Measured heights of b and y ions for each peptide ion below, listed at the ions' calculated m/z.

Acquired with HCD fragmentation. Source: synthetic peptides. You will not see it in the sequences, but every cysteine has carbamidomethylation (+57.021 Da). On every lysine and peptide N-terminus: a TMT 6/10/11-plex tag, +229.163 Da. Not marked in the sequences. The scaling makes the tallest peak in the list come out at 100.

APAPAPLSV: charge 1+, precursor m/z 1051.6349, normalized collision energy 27
- 301.21;29 <b_1>
- 398.26;6 <b_2>
- 415.26;30 <y_4>
- 469.30;70 <b_3>
- 486.29;2 <y_5>
- 566.35;4 <b_4>
- 583.34;46 <y_6>
- 637.39;87 <b_5>
- 654.38;4 <y_7>
- 734.44;2 <b_6>
- 751.43;100 <y_8>
- 847.52;22 <b_7>
- 934.56;14 <b_8>

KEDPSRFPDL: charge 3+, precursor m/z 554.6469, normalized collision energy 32
- 294.22;2 <b_1 2+>
- 344.18;4 <y_3>
- 358.74;4 <b_2 2+>
- 416.25;100 <b_3 2+>
- 491.25;1 <y_4>
- 508.29;1 <b_5 2+>
- 586.35;1 <b_6 2+>
- 831.44;22 <y_7>

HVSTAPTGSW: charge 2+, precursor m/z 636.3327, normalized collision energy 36
- 205.10;33 <y_1>
- 292.13;18 <y_2>
- 349.15;2 <y_3>
- 363.21;9 <b_5 2+>
- 367.23;33 <b_1>
- 411.74;2 <b_6 2+>
- 450.20;2 <y_4>
- 466.30;34 <b_2>
- 547.25;20 <y_5>
- 553.33;20 <b_3>
- 654.38;53 <b_4>
- 725.41;100 <b_5>
- 822.47;2 <b_6>
- 923.51;5 <b_7>
- 980.54;7 <b_8>
- 1067.57;4 <b_9>

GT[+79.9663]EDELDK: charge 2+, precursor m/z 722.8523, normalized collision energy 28
- 287.19;8 <b_1>
- 376.28;100 <y_1>
- 468.21;42 <b_2>
- 597.25;11 <b_3>
- 604.39;16 <y_3>
- 712.28;32 <b_4>
- 733.43;45 <y_4>
- 841.32;11 <b_5>
- 848.46;15 <y_5>
- 954.40;6 <b_6>
- 977.50;44 <y_6>
- 1069.43;24 <b_7>

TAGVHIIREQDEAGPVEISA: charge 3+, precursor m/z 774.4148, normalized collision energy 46
- 177.09;34 <y_2>
- 331.22;20 <b_1>
- 348.21;49 <b_5 2+>
- 402.26;16 <b_2>
- 404.75;15 <b_6 2+>
- 459.28;39 <b_3>
- 461.29;6 <b_7 2+>
- 518.28;3 <y_5>
- 539.34;10 <b_8 2+>
- 558.34;62 <b_4>
- 603.86;9 <b_9 2+>
- 667.89;11 <b_10 2+>
- 695.40;33 <b_5>
- 725.40;100 <b_11 2+>
- 789.93;56 <b_12 2+>
- 808.49;16 <b_6>
- 825.44;29 <b_13 2+>
- 853.95;58 <b_14 2+>
- 902.48;5 <b_15 2+>
- 921.57;6 <b_7>

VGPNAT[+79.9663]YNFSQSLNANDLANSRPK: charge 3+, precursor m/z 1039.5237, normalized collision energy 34
- 329.24;54 <b_1>
- 358.73;7 <y_4 2+>
- 376.28;35 <y_1>
- 386.26;26 <b_2>
- 451.27;7 <y_6 2+>
- 473.33;74 <y_2>
- 507.82;100 <y_7 2+>
- 565.33;7 <y_8 2+>
- 597.36;21 <b_4>
- 622.35;8 <y_9 2+>
- 657.87;13 <y_10 2+>
- 668.39;21 <b_5>
- 714.89;18 <y_11 2+>
- 716.46;8 <y_4>
- 771.43;13 <y_12 2+>
- 814.95;13 <y_13 2+>
- 830.50;13 <y_5>
- 878.98;10 <y_14 2+>
- 901.54;21 <y_6>
- 922.49;19 <y_15 2+>
- 1014.63;28 <y_7>
- 1053.05;12 <y_17 2+>
- 1129.65;10 <y_8>
- 1134.58;11 <y_18 2+>
- 1243.70;20 <y_9>
- 1314.73;18 <y_10>
- 1428.78;27 <y_11>
- 1541.86;7 <y_12>
- 1628.89;12 <y_13>

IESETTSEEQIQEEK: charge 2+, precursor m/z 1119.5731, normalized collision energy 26
- 343.25;66 <b_1>
- 376.28;100 <y_1>
- 472.30;73 <b_2>
- 505.32;66 <y_2>
- 559.33;21 <b_3>
- 634.36;50 <y_3>
- 688.37;65 <b_4>
- 762.42;85 <y_4>
- 789.42;40 <b_5>
- 875.50;33 <y_5>
- 890.47;42 <b_6>
- 977.50;18 <b_7>
- 1003.56;37 <y_6>
- 1106.54;45 <b_8>
- 1132.60;37 <y_7>
- 1235.58;27 <b_9>
- 1261.65;13 <y_8>
- 1348.68;20 <y_9>
- 1449.73;12 <y_10>
- 1476.73;16 <b_11>
- 1550.77;9 <y_11>
- 1766.85;6 <y_13>

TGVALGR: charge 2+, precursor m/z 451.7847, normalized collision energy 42
- 175.12;100 <y_1>
- 232.14;9 <y_2>
- 331.22;10 <b_1>
- 345.22;5 <y_3>
- 388.24;21 <b_2>
- 416.26;11 <y_4>
- 487.31;63 <b_3>
- 515.33;5 <y_5>
- 558.34;74 <b_4>
- 572.35;17 <y_6>
- 671.43;8 <b_5>